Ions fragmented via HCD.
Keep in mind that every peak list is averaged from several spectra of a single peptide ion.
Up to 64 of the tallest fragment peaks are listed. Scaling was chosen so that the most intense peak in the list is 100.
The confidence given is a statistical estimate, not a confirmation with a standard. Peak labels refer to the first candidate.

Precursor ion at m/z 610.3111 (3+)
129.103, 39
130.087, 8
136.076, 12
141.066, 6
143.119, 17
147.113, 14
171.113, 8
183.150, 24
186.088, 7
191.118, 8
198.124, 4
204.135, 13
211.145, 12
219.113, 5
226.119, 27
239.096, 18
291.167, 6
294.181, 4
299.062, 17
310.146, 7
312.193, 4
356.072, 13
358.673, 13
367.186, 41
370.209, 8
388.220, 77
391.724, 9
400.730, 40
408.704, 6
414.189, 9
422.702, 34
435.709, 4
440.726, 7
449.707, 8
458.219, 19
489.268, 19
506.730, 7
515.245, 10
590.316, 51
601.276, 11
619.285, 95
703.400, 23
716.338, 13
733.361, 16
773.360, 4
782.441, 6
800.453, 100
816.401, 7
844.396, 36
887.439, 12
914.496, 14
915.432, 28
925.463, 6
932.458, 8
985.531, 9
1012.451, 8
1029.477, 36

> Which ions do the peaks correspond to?
y8 800.453, b5 619.285, y4 388.220, y6 590.316, y8++ 400.730, y1-H2O 129.103, b7 844.396, b9 1029.477, b7++ 422.702, b8 915.432, internal PQ 226.119, internal PL-CO 183.150, y7 703.400, b8++ 458.219, y5 489.268, y9 914.496, y1 147.113, y2 204.135, b6++ 358.673, b6 716.338, a8 887.439, internal PL 211.145, b5-H2O 601.276, b9++ 515.245, b7-NH3++ 414.189, y8-H2O++ 391.724, y10 985.531, y4-H2O 370.209, y1-NH3 130.087, b8-NH3++ 449.707, a2 191.118, b9-NH3 1012.451, a7 816.401, internal AN 186.088, b5++ 310.146, b9-NH3++ 506.730, y8-H2O 782.441, y3 291.167, b2 219.113, internal PQ-CO 198.124, internal PLT 312.193, internal PLT-H2O 294.181

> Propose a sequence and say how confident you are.
AFREDPQANPLTTPSGK
Estimated probability: 0.99